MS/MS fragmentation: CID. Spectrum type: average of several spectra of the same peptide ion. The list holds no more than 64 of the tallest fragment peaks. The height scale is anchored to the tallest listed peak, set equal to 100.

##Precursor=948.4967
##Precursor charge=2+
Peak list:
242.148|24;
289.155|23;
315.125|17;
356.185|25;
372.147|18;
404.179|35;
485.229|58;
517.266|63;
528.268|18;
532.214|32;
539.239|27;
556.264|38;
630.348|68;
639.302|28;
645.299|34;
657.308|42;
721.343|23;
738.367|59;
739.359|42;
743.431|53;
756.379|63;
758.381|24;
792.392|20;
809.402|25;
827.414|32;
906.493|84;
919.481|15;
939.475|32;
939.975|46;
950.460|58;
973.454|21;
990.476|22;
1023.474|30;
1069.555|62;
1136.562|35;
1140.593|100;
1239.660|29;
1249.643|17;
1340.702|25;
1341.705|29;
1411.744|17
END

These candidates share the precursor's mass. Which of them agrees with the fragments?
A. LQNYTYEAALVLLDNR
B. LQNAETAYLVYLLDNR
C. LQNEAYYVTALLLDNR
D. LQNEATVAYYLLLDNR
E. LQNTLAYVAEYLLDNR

D: LQNEATVAYYLLLDNR.

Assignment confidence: confident, 99%
Fragment matches:
y9+	1140.593
y7+	906.493
y5+	630.348
b7+	756.379
y4+	517.266
y8+	1069.555
b7-H2O+	738.367
b4+	485.229
y6+	743.431
prec-NH3++	939.975
b7-NH3+	739.359
b6+	657.308
b5+	556.264
y3+	404.179
b8+	827.414
prec-H2O++	939.475
y10+	1239.660
y11+ 13C	1341.705
b6-H2O+	639.302
b5-NH3+	539.239
y11+	1340.702
b8-H2O+	809.402
b3+	356.185
b2+	242.148
y2+	289.155
b9+	990.476
b9-NH3+	973.454
int. QNE	372.147
a5+	528.268
int. NEA	315.125
y12+	1411.744